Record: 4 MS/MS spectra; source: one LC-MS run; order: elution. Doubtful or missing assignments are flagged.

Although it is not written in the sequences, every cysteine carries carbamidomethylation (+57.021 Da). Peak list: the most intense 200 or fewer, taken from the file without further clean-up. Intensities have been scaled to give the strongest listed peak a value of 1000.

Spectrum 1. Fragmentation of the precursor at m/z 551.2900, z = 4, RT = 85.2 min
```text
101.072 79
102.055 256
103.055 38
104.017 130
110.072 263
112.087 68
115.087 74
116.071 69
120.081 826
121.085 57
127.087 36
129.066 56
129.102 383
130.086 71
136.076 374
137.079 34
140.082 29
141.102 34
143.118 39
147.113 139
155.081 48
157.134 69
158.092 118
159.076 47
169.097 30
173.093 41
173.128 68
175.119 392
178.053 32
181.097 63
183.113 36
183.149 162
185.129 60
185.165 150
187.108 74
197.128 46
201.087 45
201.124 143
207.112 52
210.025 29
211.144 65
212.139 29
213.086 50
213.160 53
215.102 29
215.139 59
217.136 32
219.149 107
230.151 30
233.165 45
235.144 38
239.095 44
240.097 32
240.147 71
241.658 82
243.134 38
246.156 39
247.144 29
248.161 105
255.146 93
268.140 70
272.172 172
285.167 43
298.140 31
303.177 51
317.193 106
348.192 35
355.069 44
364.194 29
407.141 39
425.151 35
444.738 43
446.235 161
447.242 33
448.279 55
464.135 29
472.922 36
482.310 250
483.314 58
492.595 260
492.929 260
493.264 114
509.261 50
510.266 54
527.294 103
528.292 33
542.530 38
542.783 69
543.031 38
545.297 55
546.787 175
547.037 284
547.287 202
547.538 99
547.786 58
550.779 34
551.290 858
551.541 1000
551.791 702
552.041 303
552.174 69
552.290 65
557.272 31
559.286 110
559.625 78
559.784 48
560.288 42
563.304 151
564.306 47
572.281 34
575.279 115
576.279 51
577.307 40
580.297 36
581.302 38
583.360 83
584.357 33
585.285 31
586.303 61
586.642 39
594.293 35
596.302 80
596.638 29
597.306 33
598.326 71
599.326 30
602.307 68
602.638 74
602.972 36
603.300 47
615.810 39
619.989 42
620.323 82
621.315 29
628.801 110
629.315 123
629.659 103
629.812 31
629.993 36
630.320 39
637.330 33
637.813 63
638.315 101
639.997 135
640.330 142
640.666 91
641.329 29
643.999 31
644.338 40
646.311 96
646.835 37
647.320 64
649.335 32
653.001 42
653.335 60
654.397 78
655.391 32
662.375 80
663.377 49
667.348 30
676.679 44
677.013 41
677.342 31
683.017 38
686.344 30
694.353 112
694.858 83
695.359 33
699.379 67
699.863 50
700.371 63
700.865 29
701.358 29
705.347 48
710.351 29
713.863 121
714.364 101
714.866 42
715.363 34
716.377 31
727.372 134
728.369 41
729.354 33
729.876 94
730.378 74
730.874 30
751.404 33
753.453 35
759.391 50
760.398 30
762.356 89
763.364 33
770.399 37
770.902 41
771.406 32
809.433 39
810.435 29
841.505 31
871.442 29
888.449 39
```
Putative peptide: QRLEAEAGRFRELAEEAAR [near certain]
PTMs: none; Precursor error: +0.3 ppm; Intensity explained: 56%; From protein: Plectin (PLEC, Q15149)
Identified fragments: 551.541 [precursor++++ isotope], 551.290 [precursor++++], 120.081 [immonium F], 551.791 [precursor++++ 2nd isotope], 175.119 [y1], 552.041 [precursor++++ 3rd isotope], 547.037 [precursor-NH3++++], 492.595 [y13+++], 492.929 [y13+++ isotope], 102.055 [immonium E], 547.287 [precursor-NH3++++ isotope], 546.787 [precursor-H2O++++], 446.235 [y4], 640.330 [y17+++ isotope], 639.997 [y17+++], 727.372 [b6], 629.315 [b16+++], 713.863 [b12-NH3++], 158.092 [y1-NH3], 575.279 [y5], 493.264 [y13+++ 2nd isotope], 694.353 [y12-NH3++], 559.286 [y15+++], 317.193 [y3], 527.294 [b4], 714.364 [b12-NH3++ isotope], 547.538 [precursor-NH3++++ 2nd isotope], 646.311 [y6], 729.876 [y13-NH3++], 255.146 [b4-H2O++], 640.666 [y17+++ 2nd isotope], 694.858 [y12-NH3++ isotope], 596.302 [y10++], 101.072 [a1], 559.625 [y15+++ isotope], 730.378 [y13-NH3++ isotope], 602.638 [y16+++ isotope], 598.326 [b5], 268.140 [b2-NH3], 602.307 [y16+++], 112.087 [immonium R-NH3], 699.379 [a6], 647.320 [y6 isotope], 586.303 [b15+++], 653.335 [b17+++ isotope], 547.786 [precursor-NH3++++ 3rd isotope], 121.085 [immonium F isotope], 510.266 [b4-NH3], 576.279 [y5 isotope], 759.391 [y7], 676.679 [b18+++], 285.167 [b2], 653.001 [b17+++], 714.866 [b12-NH3++ 2nd isotope], 677.013 [b18+++ isotope], 770.902 [b13-NH3++ isotope], 728.369 [b6 isotope], 246.156 [y2], 586.642 [b15+++ isotope], 888.449 [y8], 581.302 [b5-NH3], 770.399 [b13-NH3++], 602.972 [y16+++ 2nd isotope], 715.363 [b12-NH3++ 3rd isotope], 447.242 [y4 isotope], 695.359 [y12-NH3++ 2nd isotope], 528.292 [b4 isotope], 771.406 [b13-NH3++ 2nd isotope], 649.335 [b11-NH3++], 557.272 [y5-H2O], 677.342 [b18+++ 2nd isotope], 599.326 [b5 isotope], 760.398 [y7 isotope], 730.874 [y13-NH3++ 2nd isotope], 364.194 [b6++], 710.351 [b6-NH3]

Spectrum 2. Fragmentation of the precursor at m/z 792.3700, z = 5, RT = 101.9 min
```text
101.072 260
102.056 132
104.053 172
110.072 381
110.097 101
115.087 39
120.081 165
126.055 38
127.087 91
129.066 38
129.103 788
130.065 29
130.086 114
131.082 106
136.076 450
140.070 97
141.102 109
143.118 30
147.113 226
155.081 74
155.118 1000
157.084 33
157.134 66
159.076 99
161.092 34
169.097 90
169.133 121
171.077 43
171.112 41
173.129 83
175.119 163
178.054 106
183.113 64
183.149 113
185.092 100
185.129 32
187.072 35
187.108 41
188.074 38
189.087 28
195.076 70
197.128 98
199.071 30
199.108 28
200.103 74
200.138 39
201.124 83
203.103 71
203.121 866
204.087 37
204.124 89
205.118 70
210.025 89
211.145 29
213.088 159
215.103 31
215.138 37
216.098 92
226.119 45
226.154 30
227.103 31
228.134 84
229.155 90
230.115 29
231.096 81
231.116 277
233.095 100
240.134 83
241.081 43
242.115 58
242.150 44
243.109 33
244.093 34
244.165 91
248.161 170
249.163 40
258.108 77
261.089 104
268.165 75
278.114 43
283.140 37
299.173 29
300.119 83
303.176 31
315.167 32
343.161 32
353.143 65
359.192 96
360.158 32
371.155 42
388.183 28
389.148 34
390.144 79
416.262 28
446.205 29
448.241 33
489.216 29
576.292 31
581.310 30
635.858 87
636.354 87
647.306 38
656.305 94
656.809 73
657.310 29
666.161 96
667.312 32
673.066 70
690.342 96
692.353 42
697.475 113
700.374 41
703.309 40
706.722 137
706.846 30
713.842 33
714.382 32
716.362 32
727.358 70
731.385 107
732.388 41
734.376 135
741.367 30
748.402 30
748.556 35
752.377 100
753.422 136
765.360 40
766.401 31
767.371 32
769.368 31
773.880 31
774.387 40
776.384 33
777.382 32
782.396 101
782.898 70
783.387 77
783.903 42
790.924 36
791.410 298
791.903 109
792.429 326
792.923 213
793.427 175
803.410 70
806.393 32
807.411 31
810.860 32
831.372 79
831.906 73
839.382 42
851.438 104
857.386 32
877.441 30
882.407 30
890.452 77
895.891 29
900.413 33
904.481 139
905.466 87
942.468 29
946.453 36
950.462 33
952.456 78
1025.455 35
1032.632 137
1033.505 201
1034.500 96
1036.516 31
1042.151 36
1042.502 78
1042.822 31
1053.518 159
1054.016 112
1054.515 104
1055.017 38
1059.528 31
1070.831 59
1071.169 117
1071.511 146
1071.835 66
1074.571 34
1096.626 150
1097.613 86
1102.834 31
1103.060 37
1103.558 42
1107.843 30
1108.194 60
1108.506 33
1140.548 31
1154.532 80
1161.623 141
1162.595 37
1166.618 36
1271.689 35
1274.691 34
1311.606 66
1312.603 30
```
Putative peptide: VMETSAQSSGDHQEQHVSVQEMQELKETLNQAETK selected as M+1 [likely]; else VMETSAQ[+0.9840]SSGDHQEQHVSVQEMQELKETLNQAETK [long shot]
Identified fragments, taking the likeliest candidate: 203.121 [a2], 129.103 [y1-H2O], 110.072 [immonium H], 231.116 [b2], 101.072 [immonium Q], 147.113 [y1], 1033.505 [y9], 104.053 [immonium M], 248.161 [y2], 1053.518 [y18++], 1071.511 [y28+++ 2nd isotope], 1161.623 [y10], 904.481 [y8], 102.056 [immonium E], 1071.169 [y28+++ isotope], 130.086 [y1-NH3], 1054.016 [y18++ isotope], 1054.515 [y18++ 2nd isotope], 1034.500 [y9 isotope], 359.192 [y3-H2O], 690.342 [y6], 204.124 [a2 isotope], 831.906 [y14++], 803.410 [y7], 1070.831 [y28+++], 1103.558 [y19++ isotope], 249.163 [y2 isotope], 1055.017 [y18++ 3rd isotope], 1103.060 [y19++], 1162.595 [y20-H2O++], 389.148 [int(QEM)], 1274.691 [y11], 448.241 [y4], 360.158 [b3], 315.167 [int(SVQ)], 766.401 [y13++], 576.292 [y5], 581.310 [y10++], 388.183 [int(TSAQ)]

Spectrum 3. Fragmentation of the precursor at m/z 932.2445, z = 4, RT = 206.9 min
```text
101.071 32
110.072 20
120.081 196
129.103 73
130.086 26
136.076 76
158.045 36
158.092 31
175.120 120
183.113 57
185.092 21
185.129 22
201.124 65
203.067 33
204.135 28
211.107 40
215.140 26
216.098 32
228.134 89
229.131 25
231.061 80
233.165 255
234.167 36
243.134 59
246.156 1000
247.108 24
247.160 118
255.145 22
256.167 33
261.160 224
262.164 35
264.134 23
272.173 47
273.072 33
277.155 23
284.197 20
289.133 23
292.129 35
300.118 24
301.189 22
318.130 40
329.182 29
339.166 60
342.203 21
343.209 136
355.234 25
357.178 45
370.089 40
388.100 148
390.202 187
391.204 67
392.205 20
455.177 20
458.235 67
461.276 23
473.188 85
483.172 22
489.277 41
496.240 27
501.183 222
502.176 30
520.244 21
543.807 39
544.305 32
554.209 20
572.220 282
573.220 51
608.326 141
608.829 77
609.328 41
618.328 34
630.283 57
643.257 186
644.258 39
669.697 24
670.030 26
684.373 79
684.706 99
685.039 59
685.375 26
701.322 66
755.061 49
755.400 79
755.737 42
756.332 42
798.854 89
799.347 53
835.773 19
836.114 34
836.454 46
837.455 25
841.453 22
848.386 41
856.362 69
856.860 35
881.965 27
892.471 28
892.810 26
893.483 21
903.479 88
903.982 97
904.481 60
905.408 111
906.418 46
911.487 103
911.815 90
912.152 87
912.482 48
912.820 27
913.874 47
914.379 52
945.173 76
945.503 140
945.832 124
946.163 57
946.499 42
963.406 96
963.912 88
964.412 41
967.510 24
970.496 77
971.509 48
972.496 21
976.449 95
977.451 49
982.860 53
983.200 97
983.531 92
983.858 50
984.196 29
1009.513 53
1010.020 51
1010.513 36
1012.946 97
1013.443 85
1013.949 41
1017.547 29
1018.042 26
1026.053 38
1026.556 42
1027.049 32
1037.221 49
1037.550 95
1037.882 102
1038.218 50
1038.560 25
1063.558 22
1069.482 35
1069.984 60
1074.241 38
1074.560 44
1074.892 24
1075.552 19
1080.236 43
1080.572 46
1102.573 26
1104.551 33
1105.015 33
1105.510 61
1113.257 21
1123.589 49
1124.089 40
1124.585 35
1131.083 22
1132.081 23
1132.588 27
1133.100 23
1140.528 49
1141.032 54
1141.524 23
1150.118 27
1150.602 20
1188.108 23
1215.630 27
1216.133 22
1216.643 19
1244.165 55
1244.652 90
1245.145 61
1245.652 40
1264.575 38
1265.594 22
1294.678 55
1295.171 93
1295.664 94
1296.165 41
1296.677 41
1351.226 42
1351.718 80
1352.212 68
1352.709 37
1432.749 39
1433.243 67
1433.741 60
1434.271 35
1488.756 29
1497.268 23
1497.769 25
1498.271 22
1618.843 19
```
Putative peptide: FLEVQYLTGGLIEPDTPGRVPLDEALQRGTVDAR [very likely]
PTMs: none; Precursor error: +1.7 ppm; Intensity explained: 51%; From protein: Plectin (PLEC, Q15149)
Identified fragments: 246.156 [y2], 233.165 [a2], 261.160 [b2], 120.081 [immonium F], 390.202 [b3], 608.326 [y11++], 945.503 [y27+++ isotope], 945.832 [y27+++ 2nd isotope], 175.120 [y1], 247.160 [y2 isotope], 911.487 [y26+++], 1037.882 [y29+++ 2nd isotope], 684.706 [y19+++ isotope], 983.200 [y28+++ isotope], 1037.550 [y29+++ isotope], 983.531 [y28+++ 2nd isotope], 1244.652 [y23-NH3++], 911.815 [y26+++ isotope], 228.134 [int(VQ)], 912.152 [y26+++ 2nd isotope], 684.373 [y19+++], 755.400 [y21+++ isotope], 608.829 [y11++ isotope], 136.076 [immonium Y], 945.173 [y27+++], 391.204 [b3 isotope], 201.124 [int(TV)], 1245.145 [y23-NH3++ isotope], 339.166 [int(EVQ-H2O)], 243.134 [int(LE)], 685.039 [y19+++ 2nd isotope], 946.163 [y27+++ 3rd isotope], 183.113 [int(TV-H2O)], 1244.165 [y23-H2O++], 982.860 [y28+++], 1038.218 [y29+++ 3rd isotope], 983.858 [y28+++ 3rd isotope], 1037.221 [y29+++], 1123.589 [y21-NH3++], 755.061 [y21+++], 912.482 [y26+++ 3rd isotope], 836.454 [y23+++ 2nd isotope], 357.178 [int(EVQ)], 1074.560 [y20-H2O++], 755.737 [y21+++ 2nd isotope], 1026.556 [y19++ isotope], 489.277 [b4], 609.328 [y11++ 2nd isotope], 1124.089 [y21-NH3++ isotope], 1245.652 [y23-NH3++ 2nd isotope], 543.807 [y10++], 1026.053 [y19++], 234.167 [a2 isotope], 262.164 [b2 isotope], 1124.585 [y21-NH3++ 2nd isotope], 292.129 [int(QY)], 836.114 [y23+++ isotope], 618.328 [y6], 101.071 [immonium Q], 216.098 [int(TGG)], 1027.049 [y19++ 2nd isotope], 544.305 [y10++ isotope], 158.092 [y1-NH3], 1017.547 [y19-NH3++], 329.182 [int(LTGG)], 892.471 [y25+++], 1132.588 [y21++ isotope], 1215.630 [y11], 685.375 [y19+++ 3rd isotope], 1018.042 [y19-NH3++ isotope], 215.140 [int(LT)], 892.810 [y25+++ isotope], 229.131 [y2-NH3], 461.276 [a4], 264.134 [int(QY-CO)], 1188.108 [y22-NH3++], 1132.081 [y21++], 277.155 [int(YL)], 185.129 [int(AL)], 520.244 [int(EVQY)], 342.203 [int(LEV)], 284.197 [int(GLI)], 392.205 [b3 2nd isotope], 835.773 [y23+++], 1216.643 [y11 isotope]

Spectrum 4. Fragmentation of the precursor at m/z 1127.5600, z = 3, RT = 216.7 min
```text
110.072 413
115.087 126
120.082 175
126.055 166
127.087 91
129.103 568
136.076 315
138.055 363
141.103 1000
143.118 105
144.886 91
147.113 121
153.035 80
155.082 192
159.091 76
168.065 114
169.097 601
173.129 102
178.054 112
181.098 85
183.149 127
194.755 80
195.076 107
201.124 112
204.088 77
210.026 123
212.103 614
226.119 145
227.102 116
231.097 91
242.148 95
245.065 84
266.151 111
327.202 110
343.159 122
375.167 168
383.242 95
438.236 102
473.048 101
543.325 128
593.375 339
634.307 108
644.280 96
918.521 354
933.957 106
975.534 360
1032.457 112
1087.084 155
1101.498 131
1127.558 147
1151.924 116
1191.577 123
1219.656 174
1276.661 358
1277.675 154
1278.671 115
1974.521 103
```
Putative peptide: APPCSGSSITEIINPNYM[+15.9949]GVGPFGPPMPLHVK [very likely]
PTMs: oxidation on M18; Precursor error: +5.3 ppm; Intensity explained: 52%; From protein: Phosphatidylinositol 3,4,5-trisphosphate 5-phosphatase 1 (INPP5D, Q92835)
Identified fragments: 141.103 [a2], 169.097 [b2], 129.103 [y1-H2O], 110.072 [immonium H], 975.534 [y9], 1276.661 [y12], 918.521 [y8], 593.375 [y5], 136.076 [immonium Y], 120.082 [immonium F], 1219.656 [y11], 375.167 [int(PNY)], 1277.675 [y12 isotope], 1127.558 [precursor+++], 147.113 [y1], 1278.671 [y12 2nd isotope], 266.151 [b3], 383.242 [y3]

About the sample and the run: organism=Homo sapiens. Recorded for this sample: material: peripheral blood mononuclear cells; treatment: untreated control; extract: nuclear proteins; method: Q Exactive LC-MS/MS. Peptides were generated by digestion with trypsin. MS/MS fragmentation: HCD.